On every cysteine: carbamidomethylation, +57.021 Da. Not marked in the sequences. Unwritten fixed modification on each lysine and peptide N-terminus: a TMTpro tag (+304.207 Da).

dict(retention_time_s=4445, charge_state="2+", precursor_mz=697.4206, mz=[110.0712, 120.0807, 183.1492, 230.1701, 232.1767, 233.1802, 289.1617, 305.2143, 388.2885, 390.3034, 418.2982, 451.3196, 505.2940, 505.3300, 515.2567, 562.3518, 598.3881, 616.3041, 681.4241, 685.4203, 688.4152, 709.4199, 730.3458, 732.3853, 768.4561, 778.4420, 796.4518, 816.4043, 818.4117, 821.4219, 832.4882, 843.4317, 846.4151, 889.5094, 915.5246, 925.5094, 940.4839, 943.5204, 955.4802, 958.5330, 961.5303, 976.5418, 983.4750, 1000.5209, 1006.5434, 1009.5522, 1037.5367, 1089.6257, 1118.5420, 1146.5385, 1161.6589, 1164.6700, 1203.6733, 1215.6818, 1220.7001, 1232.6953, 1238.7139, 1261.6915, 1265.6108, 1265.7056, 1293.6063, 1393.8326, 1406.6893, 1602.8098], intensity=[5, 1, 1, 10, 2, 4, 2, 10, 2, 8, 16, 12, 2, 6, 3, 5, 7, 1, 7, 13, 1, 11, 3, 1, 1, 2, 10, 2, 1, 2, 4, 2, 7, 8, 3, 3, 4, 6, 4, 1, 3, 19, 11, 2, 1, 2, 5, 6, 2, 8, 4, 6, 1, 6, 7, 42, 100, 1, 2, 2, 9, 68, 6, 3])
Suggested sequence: LSGFSFK
Estimated confidence: 99%
Other candidates: nothing close
Chemical formula: C54[13C]14H106N10[15N]4O16 | Monoisotopic mass: 1392.8262 Da | Matched intensity: 43% | Bonds covered: 6 of 6 | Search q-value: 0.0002 | Taxon: Rattus norvegicus | Observed mass: 1392.827 Da | Order not fixed by the main ion series: none
Annotation:
- 120.0807: Imm-F
- 305.2143: tag ion
- 390.3034: a1
- 418.2982: b1
- 451.3196: y1
- 505.3300: b2
- 562.3518: b3
- 598.3881: y2
- 681.4241: a4
- 685.4203: y3
- 688.4152: prec-H2O 2+
- 709.4199: b4
- 768.4561: a5
- 778.4420: b5-H2O
- 796.4518: b5
- 832.4882: y4
- 889.5094: y5
- 915.5246: a6
- 925.5094: b6-H2O
- 943.5204: b6
- 958.5330: y6-H2O
- 976.5418: y6
- 1393.8326: prec

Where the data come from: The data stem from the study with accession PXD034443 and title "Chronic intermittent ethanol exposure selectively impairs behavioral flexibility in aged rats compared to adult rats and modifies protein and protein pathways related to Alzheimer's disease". organism=Rattus norvegicus. Recorded for this sample: material: hippocampus; time: young adult (8 weeks old at start); tmt mix: ethanol gavage and water gavage rats; fraction: 23. The protein sample was treated with trypsin for digestion. Spectra were acquired on Q Exactive HF.